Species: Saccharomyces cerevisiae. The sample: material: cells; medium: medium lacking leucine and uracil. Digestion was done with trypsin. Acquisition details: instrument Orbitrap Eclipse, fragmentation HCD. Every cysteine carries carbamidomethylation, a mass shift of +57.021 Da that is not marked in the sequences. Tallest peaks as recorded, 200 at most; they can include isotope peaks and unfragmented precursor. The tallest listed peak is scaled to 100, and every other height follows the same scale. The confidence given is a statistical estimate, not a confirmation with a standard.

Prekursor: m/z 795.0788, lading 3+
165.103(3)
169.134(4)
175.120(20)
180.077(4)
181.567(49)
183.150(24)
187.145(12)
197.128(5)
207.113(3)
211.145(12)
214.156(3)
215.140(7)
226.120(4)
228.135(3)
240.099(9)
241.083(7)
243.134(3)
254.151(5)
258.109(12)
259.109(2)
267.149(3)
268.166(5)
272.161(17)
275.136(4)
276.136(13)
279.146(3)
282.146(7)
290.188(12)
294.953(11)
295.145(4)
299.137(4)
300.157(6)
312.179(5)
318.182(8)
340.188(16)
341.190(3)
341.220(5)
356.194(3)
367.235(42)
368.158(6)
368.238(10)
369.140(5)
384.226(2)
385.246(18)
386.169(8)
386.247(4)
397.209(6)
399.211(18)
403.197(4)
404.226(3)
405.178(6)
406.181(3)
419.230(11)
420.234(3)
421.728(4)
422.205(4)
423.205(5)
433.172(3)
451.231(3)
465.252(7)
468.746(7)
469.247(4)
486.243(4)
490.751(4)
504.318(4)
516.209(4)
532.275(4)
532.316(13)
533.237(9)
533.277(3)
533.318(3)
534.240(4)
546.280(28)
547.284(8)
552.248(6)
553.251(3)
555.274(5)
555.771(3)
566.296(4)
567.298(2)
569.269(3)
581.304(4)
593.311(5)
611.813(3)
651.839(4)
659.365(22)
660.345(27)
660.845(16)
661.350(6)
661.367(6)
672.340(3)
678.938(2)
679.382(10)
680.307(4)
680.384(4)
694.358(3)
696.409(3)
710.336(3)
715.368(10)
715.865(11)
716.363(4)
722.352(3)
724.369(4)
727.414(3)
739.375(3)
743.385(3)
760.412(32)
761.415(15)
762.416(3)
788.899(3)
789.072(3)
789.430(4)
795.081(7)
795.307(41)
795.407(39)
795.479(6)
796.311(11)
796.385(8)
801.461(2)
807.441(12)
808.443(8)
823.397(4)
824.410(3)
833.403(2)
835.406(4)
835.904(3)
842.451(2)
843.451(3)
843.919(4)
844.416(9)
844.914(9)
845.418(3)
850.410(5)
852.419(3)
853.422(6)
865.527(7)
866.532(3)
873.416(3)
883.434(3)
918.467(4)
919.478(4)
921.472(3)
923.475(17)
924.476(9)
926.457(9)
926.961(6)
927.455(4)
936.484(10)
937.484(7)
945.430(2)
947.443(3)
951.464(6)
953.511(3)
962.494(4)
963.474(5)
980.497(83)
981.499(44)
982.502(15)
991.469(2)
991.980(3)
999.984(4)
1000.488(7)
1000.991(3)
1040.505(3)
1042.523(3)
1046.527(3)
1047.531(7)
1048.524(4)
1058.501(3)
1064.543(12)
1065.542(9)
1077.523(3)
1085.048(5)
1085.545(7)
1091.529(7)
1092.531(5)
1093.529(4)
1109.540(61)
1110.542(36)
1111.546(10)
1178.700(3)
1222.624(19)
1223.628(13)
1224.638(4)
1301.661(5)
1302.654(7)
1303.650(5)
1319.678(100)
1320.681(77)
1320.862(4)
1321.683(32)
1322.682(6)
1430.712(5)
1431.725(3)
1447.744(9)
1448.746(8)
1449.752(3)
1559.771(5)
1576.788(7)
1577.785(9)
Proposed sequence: ITK[Acetyl]FFQEQPLEGYTLFSHR
ID confidence: 0.98
Modifications: acetylation on K3
Chemical formula: C112H163N27O31
Calculated mass: 2382.2008 Da
Precursor mass error: +5.8 ppm
Matched intensity: 78%
Cleavages seen: 17 of 18
Protein match: Transcriptional regulator URE2 (URE2, P23202)
Position in protein: 102-120
Species: Saccharomyces cerevisiae
Residues the ladder does not order: I1-T2
Peak annotations: y(11) (1319.68); y(8) (980.50); y(11) isotope (1320.68); y(9) (1109.54); y(8) isotope (981.50); b(3)-H2O (367.24); y(9) isotope (1110.54); y(11) 2nd isotope (1321.68); y(6) (760.41); y(4) (546.28); y(11)++ (660.35); PL-CO internal (183.15); y(5) (659.37); y(1) (175.12); y(10) (1222.62); y(3) (399.21); b(3) (385.25); y(7) (923.48); TK[Acetyl] internal (272.16); y(11)++ isotope (660.85); PLE internal (340.19); y(6) isotope (761.42); y(8) 2nd isotope (982.50); FQ internal (276.14); y(10) isotope (1223.63); b(4) (532.32); K[Acetyl]F-CO internal (290.19); b(8) (1064.54); PL internal (211.15); QE internal (258.11); a(2) (187.15); b(6) (807.44); y(12)-NH3++ (715.87); TK[Acetyl]F internal (419.23); y(9) 2nd isotope (1111.55); b(5) (679.38); y(12)-H2O++ (715.37); b(7) (936.48); b(3)-H2O isotope (368.24); b(8) isotope (1065.54); y(13) isotope (1577.79); y(14)-NH3++ (844.42); y(14)-NH3++ isotope (844.91); y(15)++ (926.46); FQEQ internal (533.24); y(12) (1447.74); y(7) isotope (924.48); QE-H2O internal (240.10); y(4) isotope (547.28); K[Acetyl]F internal (318.18); y(12) isotope (1448.75); QEQ internal (386.17); b(6) isotope (808.44); K[Acetyl]FF internal (465.25); y(17)++ isotope (1085.55); y(16)++ isotope (1000.49); precursor+++ (795.08); y(11)-NH3 (1302.65); b(2) (215.14); y(13) (1576.79); y(9)-H2O (1091.53); b(7)++ (468.75); b(7) isotope (937.48); LEG-H2O internal (282.15); y(15)++ isotope (926.96); FQE internal (405.18); FFQE internal (552.25); LEG internal (300.16); y(11)++ 2nd isotope (661.35); b(5)-H2O (661.37); y(11) 3rd isotope (1322.68); QEQ-H2O internal (368.16); PLEG internal (397.21); FFQ internal (423.21); y(2) (312.18); y(17)++ (1085.05); y(11)-NH3 isotope (1303.65); y(9)++ (555.27); y(9)-H2O isotope (1092.53); y(8)-NH3 (963.47); y(12)-NH3 (1430.71); TK[Acetyl]-H2O internal (254.15); b(2)-H2O (197.13); y(11)-H2O (1301.66); K[Acetyl]FFQ internal (593.31); y(12)-NH3++ isotope (716.36); b(3) isotope (386.25); b(15)++ (919.48); TK[Acetyl]FF internal (566.30); y(16)++ (999.98); b(5) isotope (680.38); b(6)-H2O (789.43); y(8)++ (490.75); FF internal (295.15); b(7)++ isotope (469.25); y(15)++ 2nd isotope (927.46); b(9)++ (581.30); a(4) (504.32); y(12)++ (724.37); QP internal (226.12); y(10) 2nd isotope (1224.64); y(14)-H2O++ (843.92); y(8)-H2O (962.49); b(7)-H2O (918.47); FQEQ internal isotope (534.24); y(9)-H2O 2nd isotope (1093.53); y(10)++ (611.81); y(12) 2nd isotope (1449.75); y(16)++ 2nd isotope (1000.99); y(14)-NH3++ 2nd isotope (845.42); y(13)++ (788.90); y(12)-NH3 isotope (1431.73); y(6)-NH3 (743.39); FF-CO internal (267.15); b(8)-H2O (1046.53); FFQE internal isotope (553.25); y(6) 2nd isotope (762.42); precursor-H2O+++ (789.07); b(4) isotope (533.32); PLE internal isotope (341.19); TK[Acetyl]F internal isotope (420.23); y(9)++ isotope (555.77); LE internal (243.13); b(6)++ (404.23); FQE internal isotope (406.18); TK[Acetyl]FF internal isotope (567.30)